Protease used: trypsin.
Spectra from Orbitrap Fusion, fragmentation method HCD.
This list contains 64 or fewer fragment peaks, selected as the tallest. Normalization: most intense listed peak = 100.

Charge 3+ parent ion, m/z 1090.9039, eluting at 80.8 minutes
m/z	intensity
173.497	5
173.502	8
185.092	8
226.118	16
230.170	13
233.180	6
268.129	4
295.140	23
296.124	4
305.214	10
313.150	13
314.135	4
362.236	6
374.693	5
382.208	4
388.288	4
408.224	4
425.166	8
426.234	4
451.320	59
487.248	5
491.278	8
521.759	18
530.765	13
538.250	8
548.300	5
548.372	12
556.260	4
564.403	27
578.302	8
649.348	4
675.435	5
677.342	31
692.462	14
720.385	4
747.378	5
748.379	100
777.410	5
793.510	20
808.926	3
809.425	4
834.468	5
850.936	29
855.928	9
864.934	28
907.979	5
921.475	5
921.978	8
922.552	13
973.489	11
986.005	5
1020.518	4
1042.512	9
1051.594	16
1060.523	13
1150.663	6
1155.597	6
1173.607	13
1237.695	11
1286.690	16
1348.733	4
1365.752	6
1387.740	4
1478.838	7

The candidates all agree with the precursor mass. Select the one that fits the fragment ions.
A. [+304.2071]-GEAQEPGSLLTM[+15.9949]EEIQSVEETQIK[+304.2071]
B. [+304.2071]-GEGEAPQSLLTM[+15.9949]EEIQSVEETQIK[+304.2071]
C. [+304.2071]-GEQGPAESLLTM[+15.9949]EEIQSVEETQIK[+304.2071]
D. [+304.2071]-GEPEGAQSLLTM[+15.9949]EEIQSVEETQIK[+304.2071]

Chosen: B ([+304.2071]-GEGEAPQSLLTM[+15.9949]EEIQSVEETQIK[+304.2071]). Tally of matched b and y ions: 17 for A, 20 for B, 17 for C and 17 for D.

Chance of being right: 0.99
What each peak is:
mz,ion
226.118,PQ internal
295.140,PQS-18 internal
305.214,tag ion
313.150,PQS internal
362.236,b1
426.234,PQSL internal
451.320,y1
491.278,b2
548.300,b3
564.403,y2
649.348,a4
675.435,y3-17
677.342,b4
692.462,y3
720.385,a5
748.379,b5
793.510,y4
922.552,y5
973.489,b7
1042.512,b8-18
1051.594,y6
1060.523,b8
1150.663,y7
1155.597,b9-18
1173.607,b9
1237.695,y8
1286.690,b10
1348.733,y9-17
1365.752,y9
1387.740,b11
1478.838,y10